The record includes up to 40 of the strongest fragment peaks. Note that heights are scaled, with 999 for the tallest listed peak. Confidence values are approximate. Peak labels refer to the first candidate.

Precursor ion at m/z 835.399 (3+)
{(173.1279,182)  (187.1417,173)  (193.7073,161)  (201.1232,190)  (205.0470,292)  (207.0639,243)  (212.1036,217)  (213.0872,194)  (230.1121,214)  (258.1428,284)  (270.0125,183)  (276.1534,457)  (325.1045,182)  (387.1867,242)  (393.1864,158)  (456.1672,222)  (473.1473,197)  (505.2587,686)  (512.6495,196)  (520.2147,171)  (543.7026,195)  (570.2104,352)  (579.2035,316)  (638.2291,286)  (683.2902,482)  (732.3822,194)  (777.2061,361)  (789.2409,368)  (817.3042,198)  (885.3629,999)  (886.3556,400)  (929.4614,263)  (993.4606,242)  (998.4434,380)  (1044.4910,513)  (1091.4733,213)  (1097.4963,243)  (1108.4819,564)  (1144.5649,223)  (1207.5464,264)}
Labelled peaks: 276.1534 [y2 +EK]; 505.2587 [y4 +TQ]; 732.3822 [y6 +NI]; 993.4606 [y8 +NM[Oxidation]]; 1108.4819 [y9 +D]; 1207.5464 [y10 +V]; 212.1036 [b2 +NP]; 570.2104 [b5 +DDQ]; 683.2902 [b6 +I]; 885.3629 [b8 +SD]; 998.4434 [b9 +L]; 1097.4963 [b10 +V]; 258.1428 [y2-H2O]; 387.1867 [y3-NH3]; 929.4614 [y8-CH4SO]; 1044.4910 [y9-CH4SO]; 1091.4733 [y9-NH3]; 173.1279 [internal IS-CO]; 201.1232 [internal IS]; 213.0872 [internal PD]; 230.1121 [internal TQ]; 456.1672 [internal PDDQ]
Best hit: NPDDQISDLVSLVDNM[Oxidation]NITQEK [confident, 99%]
Mods: oxidation on M16 | Theoretical neutral mass: 2503.1748 Da | Cleavages seen: 12 of 21 | Taxon: Plasmodium falciparum | Observed mass: 2503.175 Da | Residues the ladder does not order: N1-P2, D3-Q5, S7-D8, S11-L12, N15-M16, N17-I18, T19-Q20, E21-K22

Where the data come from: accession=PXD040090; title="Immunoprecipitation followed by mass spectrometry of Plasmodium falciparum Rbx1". Taxon: Plasmodium falciparum 3D7. Recorded for this sample: treatment: Myc-Trap immunoprecipitation; extract: anti-Myc immunoprecipitate eluate. Proteins were digested with trypsin. Spectra were recorded on Q Exactive HF using HCD fragmentation.